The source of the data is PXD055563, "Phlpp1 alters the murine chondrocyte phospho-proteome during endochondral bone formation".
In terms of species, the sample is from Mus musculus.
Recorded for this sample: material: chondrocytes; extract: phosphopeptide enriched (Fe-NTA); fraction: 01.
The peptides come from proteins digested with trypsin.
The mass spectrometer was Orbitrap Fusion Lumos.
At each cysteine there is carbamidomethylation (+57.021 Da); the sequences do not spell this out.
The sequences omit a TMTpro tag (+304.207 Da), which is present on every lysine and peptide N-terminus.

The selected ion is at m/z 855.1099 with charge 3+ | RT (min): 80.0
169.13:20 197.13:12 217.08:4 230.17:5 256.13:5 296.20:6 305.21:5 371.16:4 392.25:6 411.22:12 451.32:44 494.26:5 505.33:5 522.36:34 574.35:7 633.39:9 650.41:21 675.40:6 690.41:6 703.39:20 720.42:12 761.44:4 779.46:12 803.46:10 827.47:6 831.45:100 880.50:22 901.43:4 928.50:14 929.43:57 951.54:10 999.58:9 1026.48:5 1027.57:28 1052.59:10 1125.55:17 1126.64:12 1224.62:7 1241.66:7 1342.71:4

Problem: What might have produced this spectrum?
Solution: SLS(ph)EQPVVDTATATEQAK, probability 99%

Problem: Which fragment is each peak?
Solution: y1 = 451.32, y2 = 522.36, y3 = 650.41, y4 = 779.46, y5 = 880.50, y6 = 951.54, y7 = 1052.59, b1 = 392.25, b2 = 505.33, b5 = 929.43, b6 = 1026.48, b7 = 1125.55, b8 = 1224.62, y3-NH3 = 633.39, y4-H2O = 761.44, b3-H3PO4 = 574.35, b4-H3PO4 = 703.39, b5-H3PO4 = 831.45, b6-H3PO4 = 928.50, b7-H3PO4 = 1027.57, b8-H3PO4 = 1126.64, b9-H3PO4 = 1241.66, b10-H3PO4 = 1342.71, a5 = 901.43, internal PV-CO = 169.13, internal PV = 197.13, internal DT = 217.08, internal PVV = 296.20, internal PVVD = 411.22, tag ion = 305.21

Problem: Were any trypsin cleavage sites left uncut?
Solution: None present.

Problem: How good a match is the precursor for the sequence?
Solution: The calculated m/z equals 855.1098; accordingly, the error equals +0.1 ppm.

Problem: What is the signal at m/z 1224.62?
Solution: Peak at m/z 1224.62, assigned b8: the first 8 residues (SLSEQPVV), charge 1+.

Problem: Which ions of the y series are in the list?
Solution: y1, y2, y3, y4, y5, y6 and y7.